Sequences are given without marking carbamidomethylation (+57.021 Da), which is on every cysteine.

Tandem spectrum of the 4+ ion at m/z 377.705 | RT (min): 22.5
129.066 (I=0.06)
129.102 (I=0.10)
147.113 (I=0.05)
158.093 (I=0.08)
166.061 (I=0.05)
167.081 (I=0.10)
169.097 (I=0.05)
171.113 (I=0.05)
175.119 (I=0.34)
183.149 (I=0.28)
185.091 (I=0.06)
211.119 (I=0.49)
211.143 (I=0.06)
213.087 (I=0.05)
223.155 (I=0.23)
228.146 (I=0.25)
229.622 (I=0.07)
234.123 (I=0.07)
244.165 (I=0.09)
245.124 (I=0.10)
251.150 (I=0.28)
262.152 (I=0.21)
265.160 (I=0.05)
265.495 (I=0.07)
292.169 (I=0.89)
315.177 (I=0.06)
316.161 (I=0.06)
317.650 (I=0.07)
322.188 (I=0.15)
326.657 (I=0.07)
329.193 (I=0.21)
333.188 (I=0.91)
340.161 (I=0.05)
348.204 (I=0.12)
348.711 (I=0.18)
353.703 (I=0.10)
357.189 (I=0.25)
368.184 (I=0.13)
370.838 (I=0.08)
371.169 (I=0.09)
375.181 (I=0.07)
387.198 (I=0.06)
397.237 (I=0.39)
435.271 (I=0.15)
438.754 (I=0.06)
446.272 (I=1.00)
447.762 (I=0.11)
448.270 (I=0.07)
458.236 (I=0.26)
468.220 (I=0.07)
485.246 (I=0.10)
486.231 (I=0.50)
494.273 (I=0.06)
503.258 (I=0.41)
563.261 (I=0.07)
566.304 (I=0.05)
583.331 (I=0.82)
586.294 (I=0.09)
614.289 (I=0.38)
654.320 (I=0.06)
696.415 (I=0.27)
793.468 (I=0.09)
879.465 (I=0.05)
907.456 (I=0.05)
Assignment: AREEQTPLHIASR (0.99)
Formula: C63H106N22O21; Theoretical neutral mass: 1506.7903 Da; Bonds covered: 11 of 12; Protein match: Ankyrin-2 (ANK2, Q01484); Residues: 494-506; Organism: Homo sapiens; Observed mass: 1506.791 Da
Assigned peaks:
175.119	y1
262.152	y2
333.188	y3
446.272	y4
583.331	y5
292.169	y5²⁺
696.415	y6
348.711	y6²⁺
793.468	y7
397.237	y7²⁺
265.160	y7³⁺
447.762	y8²⁺
228.146	b2
357.189	b3
486.231	b4
614.289	b5
158.093	y1-NH3
245.124	y2-NH3
315.177	y3-H2O
316.161	y3-NH3
566.304	y5-NH3
438.754	y8-H2O²⁺
211.119	b2-NH3
340.161	b3-NH3
468.220	b4-H2O
907.456	b8-H2O
329.193	a3
458.236	a4
586.294	a5
183.149	internal PL-CO
211.143	internal PL
223.155	internal LH-CO
251.150	internal LH
322.188	internal HIA
348.204	internal PLH
435.271	internal LHIA

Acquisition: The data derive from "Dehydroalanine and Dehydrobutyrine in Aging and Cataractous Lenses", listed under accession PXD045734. Sample: Homo sapiens. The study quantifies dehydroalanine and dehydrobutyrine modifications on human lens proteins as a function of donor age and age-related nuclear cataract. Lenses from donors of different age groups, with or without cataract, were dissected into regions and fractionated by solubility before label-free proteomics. Sample details: material: lens fiber cells; extract: urea-insoluble fraction. Peptides were produced with trypsin as the protease. Acquisition details: instrument Q Exactive, fragmentation HCD.